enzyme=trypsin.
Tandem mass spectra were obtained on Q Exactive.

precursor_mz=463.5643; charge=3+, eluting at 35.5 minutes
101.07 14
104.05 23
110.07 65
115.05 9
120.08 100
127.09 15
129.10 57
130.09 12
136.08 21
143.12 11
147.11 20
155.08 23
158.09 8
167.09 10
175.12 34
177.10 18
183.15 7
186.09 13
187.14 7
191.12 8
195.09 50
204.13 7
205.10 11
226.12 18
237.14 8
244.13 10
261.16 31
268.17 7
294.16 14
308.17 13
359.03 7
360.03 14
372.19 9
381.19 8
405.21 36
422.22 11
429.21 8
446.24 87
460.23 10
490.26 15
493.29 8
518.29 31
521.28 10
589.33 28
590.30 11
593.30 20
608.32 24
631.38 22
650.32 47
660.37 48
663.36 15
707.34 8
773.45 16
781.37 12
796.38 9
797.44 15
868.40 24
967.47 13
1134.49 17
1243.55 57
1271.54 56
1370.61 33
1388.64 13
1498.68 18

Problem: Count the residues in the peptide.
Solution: Peptide length = 14 residues.

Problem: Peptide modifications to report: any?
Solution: The answer is no.

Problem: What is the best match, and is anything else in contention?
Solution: GGIGHVSMGFGQNK - high, 99%

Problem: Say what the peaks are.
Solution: 101.07 is imm(Q), 104.05 is imm(M), 110.07 is imm(H), 115.05 is b2, 120.08 is imm(F), 129.10 is y1-H2O, 130.09 is y1-NH3, 147.11 is y1, 244.13 is y2-NH3, 261.16 is y2, 294.16 is int. GHV, 308.17 is int. IGH, 372.19 is y3-NH3, 381.19 is int. GHVS, 422.22 is b5, 429.21 is y4-NH3, 446.24 is y4, 493.29 is a6, 521.28 is b6, 590.30 is b7-H2O, 593.30 is y5, 608.32 is b7, 650.32 is y6, 781.37 is y7, 796.38 is b9, 868.40 is y8, 967.47 is y9
Likely co-fragmented peptide: HGSNEKDTGHAHVQIALLTER (5+), giving 175.12 is y1, 195.09 is b2, 405.21 is y3, 518.29 is y4, 631.38 is y5, 1134.49 is b11, 1370.61 is b13, 1498.68 is b14